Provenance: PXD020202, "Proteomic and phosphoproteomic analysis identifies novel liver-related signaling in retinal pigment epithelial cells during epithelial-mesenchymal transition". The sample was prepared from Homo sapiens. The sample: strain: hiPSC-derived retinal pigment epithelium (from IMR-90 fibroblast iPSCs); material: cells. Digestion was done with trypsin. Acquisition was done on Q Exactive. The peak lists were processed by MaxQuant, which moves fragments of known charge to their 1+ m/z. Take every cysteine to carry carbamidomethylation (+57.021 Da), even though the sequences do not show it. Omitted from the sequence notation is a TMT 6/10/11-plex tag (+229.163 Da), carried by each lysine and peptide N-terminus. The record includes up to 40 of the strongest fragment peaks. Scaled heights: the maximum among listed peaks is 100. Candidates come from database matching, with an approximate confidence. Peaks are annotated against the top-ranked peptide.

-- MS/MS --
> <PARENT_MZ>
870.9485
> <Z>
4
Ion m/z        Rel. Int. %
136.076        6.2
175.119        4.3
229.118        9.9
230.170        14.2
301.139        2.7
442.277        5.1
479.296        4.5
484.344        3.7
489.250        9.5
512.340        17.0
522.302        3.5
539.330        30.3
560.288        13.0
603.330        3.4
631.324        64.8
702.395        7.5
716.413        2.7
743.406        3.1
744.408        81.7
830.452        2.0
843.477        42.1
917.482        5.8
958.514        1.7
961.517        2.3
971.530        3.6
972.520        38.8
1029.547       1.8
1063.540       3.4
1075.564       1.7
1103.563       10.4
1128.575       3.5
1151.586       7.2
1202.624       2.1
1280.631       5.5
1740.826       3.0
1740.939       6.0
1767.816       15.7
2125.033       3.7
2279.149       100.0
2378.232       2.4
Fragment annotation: y1 +R 175.119; y4 +PLG 442.277; y5 +P 539.330; y6 +Y 702.395; y7 +Q 830.452; y8 +S 917.482; y10 +SF 1151.586; y11 +E 1280.631; y15 1767.816; y18 +PGK 2279.149; y19 +V 2378.232; b3 +SGD 489.250; b4 +A 560.288; b5 +A 631.324; b6 +I 744.408; b7 +V 843.477; b8 +E 972.520; b9 +M 1103.563; b10 +V 1202.624; b15++ 971.530; y5-NH3 522.302; a5 603.330; a6 716.413; a9 1075.564; int VE 229.118; int PGK 512.340; imm(Y) 136.076; whole tag 230.170
Best candidate: SGDAAIVEMVPGKPMCVESFSQYPPLGR, near certain
Elemental formula: C148[13C]8H248N36[15N]2O45S3
Precursor error: -0.2 ppm
Explained intensity: 93%
Bonds covered: 18 of 27
Protein match: Elongation factor 1-alpha 2 (EEF1A2, Q05639)
Species: Homo sapiens